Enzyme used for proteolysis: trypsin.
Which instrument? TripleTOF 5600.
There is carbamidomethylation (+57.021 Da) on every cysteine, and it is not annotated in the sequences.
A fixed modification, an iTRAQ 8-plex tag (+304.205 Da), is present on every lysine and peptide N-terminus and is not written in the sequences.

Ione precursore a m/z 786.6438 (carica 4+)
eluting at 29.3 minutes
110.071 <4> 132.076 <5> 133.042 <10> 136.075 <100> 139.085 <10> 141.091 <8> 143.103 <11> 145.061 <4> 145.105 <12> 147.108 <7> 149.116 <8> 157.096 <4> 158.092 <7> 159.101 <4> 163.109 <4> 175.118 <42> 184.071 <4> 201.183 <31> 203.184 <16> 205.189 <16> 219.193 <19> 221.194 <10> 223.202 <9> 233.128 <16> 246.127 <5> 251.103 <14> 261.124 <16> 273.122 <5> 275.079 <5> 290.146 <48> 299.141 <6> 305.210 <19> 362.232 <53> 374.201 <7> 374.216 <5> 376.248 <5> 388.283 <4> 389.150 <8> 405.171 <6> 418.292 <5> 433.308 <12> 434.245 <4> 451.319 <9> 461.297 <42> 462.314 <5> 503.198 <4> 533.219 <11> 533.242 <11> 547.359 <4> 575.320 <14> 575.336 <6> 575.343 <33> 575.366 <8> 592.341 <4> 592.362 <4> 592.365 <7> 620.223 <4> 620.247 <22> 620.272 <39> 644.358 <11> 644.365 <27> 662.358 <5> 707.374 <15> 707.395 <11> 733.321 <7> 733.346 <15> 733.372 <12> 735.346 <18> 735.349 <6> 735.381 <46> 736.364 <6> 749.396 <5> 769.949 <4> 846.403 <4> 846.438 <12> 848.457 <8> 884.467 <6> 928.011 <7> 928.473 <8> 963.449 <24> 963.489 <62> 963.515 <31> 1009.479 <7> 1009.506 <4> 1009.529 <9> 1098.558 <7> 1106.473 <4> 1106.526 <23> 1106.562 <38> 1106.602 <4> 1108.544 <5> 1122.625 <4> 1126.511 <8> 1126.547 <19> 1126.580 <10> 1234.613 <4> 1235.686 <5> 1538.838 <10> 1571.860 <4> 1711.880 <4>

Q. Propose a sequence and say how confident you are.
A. GVNCIDYYSGGDKPYLISGADDR
Probability correct: 99%

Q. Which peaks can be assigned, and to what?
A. imm. Y 136.08; b6 963.49; b1 362.23; y2 290.15; b4 735.38; b2 461.30; y1 175.12; y6 620.27; y10 1106.56; b3 575.34; cleaved tag 305.21; b7 1126.55; PY internal 261.12; PY-CO internal 233.13; y7 733.35; YS internal 251.10; a2 433.31; y8 846.44; y5 533.24; imm. C(cam) 133.04; y11 1538.84; b5 848.46; CID internal 389.15; a7 1098.56; y1-NH3 158.09; y14^2+ 884.47; y3 405.17; b7-H2O 1108.54; NC internal 275.08; y2-NH3 273.12; SG internal 145.06; y9 1009.51; a3 547.36

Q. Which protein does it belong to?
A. Coatomer subunit beta' (COPB2, A0ABI7XSD1), residues 187 to 209.

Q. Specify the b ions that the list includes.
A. b1, b2, b3, b4, b5, b6 and b7.

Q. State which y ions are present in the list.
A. y1, y2, y3, y5, y6, y7, y8, y9, y10, y11 and y14.

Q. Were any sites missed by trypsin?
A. None present.